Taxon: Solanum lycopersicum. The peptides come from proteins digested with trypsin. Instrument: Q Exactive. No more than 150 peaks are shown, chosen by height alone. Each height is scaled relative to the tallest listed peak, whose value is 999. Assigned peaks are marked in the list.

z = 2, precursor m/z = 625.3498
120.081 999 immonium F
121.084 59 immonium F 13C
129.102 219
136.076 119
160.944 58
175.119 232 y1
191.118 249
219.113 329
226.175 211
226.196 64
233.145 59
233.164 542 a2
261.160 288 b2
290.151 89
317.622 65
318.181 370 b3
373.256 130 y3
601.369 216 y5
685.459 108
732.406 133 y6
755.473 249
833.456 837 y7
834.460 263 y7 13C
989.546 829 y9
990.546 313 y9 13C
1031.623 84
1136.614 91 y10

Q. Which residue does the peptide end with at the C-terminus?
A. Arginine [R].

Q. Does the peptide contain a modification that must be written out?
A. None.

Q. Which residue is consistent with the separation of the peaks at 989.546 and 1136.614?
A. Observed difference: 147.068. Matching residue: phenylalanine (F). Residue mass: 147.068.

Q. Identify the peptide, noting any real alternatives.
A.
  LFGVTMLDVVR	near certain

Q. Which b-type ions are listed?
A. b2 and b3.

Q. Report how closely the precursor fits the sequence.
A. Referenced to the computed m/z of 625.3523, the error is -4.0 ppm.

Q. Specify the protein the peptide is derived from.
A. Malate dehydrogenase (mMDH1, A0A3Q7HGQ2), residues 175 to 185 (not unique: other genes encoding it, 1).

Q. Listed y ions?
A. y1, y3, y5, y6, y7, y9 and y10.